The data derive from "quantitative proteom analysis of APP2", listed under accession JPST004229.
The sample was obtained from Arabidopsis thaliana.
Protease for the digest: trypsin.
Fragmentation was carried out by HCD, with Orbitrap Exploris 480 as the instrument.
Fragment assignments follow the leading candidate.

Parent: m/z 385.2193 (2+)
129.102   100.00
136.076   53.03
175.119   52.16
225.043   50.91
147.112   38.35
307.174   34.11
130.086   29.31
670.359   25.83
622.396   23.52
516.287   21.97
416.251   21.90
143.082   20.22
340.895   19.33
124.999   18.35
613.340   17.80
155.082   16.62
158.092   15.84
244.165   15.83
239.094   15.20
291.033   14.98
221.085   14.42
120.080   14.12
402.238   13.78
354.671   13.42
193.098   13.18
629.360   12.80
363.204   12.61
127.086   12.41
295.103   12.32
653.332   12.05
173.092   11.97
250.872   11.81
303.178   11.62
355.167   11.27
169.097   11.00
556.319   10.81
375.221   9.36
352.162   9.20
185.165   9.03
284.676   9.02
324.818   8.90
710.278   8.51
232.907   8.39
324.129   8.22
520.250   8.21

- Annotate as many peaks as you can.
  129.10 → a2
175.12 → y1
307.17 → y5 2+
670.36 → y6
516.29 → y4
613.34 → y5
158.09 → y1-NH3
402.24 → y3
653.33 → y6-NH3
303.18 → y2

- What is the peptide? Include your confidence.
  VGPNVQR
How sure: almost certain, 99%
Other candidates: none close

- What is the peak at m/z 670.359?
  Assignment for m/z 670.359: y6, i.e. the last 6 residues (GPNVQR), charge 1+.

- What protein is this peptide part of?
  Probable cinnamyl alcohol dehydrogenase 1 (CAD1, Q9CAI3), residues 79 to 85; the same sequence is also encoded elsewhere (other genes: 1).